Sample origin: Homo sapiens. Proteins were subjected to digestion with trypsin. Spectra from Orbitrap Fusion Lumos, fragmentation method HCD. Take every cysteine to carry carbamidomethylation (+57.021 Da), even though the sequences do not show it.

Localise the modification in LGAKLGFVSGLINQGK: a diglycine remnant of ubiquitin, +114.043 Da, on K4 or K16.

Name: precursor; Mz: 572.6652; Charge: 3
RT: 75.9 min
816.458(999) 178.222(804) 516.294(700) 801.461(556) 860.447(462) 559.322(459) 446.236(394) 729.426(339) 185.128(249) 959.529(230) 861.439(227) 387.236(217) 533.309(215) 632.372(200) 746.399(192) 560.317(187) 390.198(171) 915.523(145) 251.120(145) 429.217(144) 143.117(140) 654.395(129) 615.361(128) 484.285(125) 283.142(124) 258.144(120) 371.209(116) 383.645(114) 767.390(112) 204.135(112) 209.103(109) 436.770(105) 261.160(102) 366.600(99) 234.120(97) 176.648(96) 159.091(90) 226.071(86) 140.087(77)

The modified residue is K4: LGAK(gg)LGFVSGLINQGK. ion(s): y(5) at 559.322, b(7) at 801.461 and y(8) at 816.458 | fits: K4 | does not fit: K16.

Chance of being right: 0.99
Marked peaks: y(2) = 204.14 | y(4) = 446.24 | y(5) = 559.32 | y(7) = 729.43 | y(8) = 816.46 | y(9) = 915.52 | y(11)^2 = 560.32 | b(4) = 484.29 | b(6) = 654.40 | b(7) = 801.46 | y(4)-17 = 429.22 | a(2) = 143.12 | SGL internal = 258.14